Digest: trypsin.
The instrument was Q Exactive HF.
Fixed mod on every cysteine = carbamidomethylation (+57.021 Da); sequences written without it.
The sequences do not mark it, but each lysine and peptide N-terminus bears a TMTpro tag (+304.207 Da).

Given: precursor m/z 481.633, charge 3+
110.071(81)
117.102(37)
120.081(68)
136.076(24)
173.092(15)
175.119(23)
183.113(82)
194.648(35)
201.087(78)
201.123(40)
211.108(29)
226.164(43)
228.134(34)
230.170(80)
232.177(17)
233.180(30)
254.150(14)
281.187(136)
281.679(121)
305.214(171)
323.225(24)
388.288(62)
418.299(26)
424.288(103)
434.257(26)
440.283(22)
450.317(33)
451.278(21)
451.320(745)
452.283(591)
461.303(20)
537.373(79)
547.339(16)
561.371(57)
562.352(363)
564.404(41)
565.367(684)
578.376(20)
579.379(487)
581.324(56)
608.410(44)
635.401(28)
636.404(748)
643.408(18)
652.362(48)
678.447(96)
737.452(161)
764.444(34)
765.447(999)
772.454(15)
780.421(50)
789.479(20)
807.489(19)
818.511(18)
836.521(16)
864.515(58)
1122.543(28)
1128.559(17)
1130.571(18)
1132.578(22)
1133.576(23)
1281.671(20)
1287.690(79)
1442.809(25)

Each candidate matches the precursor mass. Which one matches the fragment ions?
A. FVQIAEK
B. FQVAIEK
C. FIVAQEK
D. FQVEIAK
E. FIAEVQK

E

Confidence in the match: 99%
Annotation: [(120.081, "immonium F"), (173.092, "internal AE-CO"), (201.087, "internal AE"), (226.164, "y1++"), (228.134, "internal VQ"), (281.679, "y2-NH3++"), (305.214, "tag ion"), (424.288, "a1"), (451.320, "y1"), (452.283, "b1"), (537.373, "a2"), (561.371, "y2-H2O"), (562.352, "y2-NH3"), (565.367, "b2"), (579.379, "y2"), (608.410, "a3"), (636.404, "b3"), (678.447, "y3"), (737.452, "a4"), (765.447, "b4"), (789.479, "y4-H2O"), (807.489, "y4"), (836.521, "a5"), (864.515, "b5")]